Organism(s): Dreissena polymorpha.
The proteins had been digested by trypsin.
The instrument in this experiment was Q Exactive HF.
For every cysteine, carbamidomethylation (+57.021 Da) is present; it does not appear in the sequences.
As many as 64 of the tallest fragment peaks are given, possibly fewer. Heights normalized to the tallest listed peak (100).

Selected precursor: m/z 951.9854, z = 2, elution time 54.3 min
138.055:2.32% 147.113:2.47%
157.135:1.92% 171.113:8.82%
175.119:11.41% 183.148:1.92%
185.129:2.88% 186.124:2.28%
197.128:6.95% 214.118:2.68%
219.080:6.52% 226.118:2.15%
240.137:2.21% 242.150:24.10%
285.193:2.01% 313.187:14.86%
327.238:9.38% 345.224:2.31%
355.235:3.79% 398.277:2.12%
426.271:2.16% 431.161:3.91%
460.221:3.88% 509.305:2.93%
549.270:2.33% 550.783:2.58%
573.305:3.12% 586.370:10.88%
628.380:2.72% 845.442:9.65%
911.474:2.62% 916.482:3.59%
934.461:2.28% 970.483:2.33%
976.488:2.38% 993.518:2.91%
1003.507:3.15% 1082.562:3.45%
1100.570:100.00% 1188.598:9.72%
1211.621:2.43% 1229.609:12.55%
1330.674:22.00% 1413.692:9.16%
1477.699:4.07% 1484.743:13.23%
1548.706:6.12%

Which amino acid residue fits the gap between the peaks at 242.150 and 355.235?
Gap 113.085: leucine or isoleucine (L/I), residue mass 113.084.

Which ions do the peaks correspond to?
y1 +R at 175.119; y3 +GI at 345.224; y5 +LQ at 586.370; y8 +GSD at 845.442; y9 +A at 916.482; y10 +S at 1003.507; y11 +P at 1100.570; y11²⁺ at 550.783; y12 +E at 1229.609; y13 +T at 1330.674; y14 +M[+15.9949] at 1477.699; y15 +A at 1548.706; b2 +IG at 171.113; b3 +A at 242.150; b4 +I at 355.235; b5 +A at 426.271; b6 +M[+15.9949] at 573.305; y11-H2O at 1082.562; y12-H2O at 1211.621; y14-CH4SO at 1413.692; b6-CH4SO at 509.305; a4 at 327.238; a5 at 398.277; internal-AI-CO at 157.135; internal-AI at 185.129; internal-AM[+15.9949] at 219.080; internal-GAIA at 313.187

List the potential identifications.
IGAIAM[+15.9949]TEPSAGSDLQGIR (confident)

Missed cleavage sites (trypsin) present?
Missed cleavages: none.

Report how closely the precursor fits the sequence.
theoretical_mz=951.9831; error=+2.4 ppm.

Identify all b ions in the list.
b2, b3, b4, b5 and b6.